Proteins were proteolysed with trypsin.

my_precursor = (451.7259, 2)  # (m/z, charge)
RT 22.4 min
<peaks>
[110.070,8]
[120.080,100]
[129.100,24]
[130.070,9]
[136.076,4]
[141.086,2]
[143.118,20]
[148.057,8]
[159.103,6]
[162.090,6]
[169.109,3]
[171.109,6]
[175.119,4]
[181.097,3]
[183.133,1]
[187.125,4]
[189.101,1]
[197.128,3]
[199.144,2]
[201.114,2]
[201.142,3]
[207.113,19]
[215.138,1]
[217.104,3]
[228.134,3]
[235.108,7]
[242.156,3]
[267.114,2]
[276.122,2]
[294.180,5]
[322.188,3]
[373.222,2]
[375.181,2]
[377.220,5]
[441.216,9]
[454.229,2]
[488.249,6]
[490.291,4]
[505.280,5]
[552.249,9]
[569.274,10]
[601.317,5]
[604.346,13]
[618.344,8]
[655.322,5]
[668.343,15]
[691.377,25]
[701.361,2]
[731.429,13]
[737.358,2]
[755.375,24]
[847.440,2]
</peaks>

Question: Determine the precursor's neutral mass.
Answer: It comes to 901.437 Da, via (m/z − 1.00728) × 2.

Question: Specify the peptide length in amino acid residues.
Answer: Residues: 7.

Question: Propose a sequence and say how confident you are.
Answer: FSVQM(ox)FK
Chance of being right: 99%
Competing matches: none in contention

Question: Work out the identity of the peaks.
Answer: [(120.080, "imm. F"), (691.377, "y6-64"), (755.375, "y6"), (207.113, "a2"), (668.343, "y5"), (604.346, "y5-64"), (569.274, "y4"), (441.216, "y3"), (552.249, "y4-17"), (235.108, "b2"), (505.280, "y4-64"), (377.220, "y3-64"), (294.180, "y2"), (228.134, "internal VQ"), (737.358, "y6-18")]

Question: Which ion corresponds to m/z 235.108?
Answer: m/z 235.108 is labelled b2, which refers to the first 2 residues (FS), charge 1+.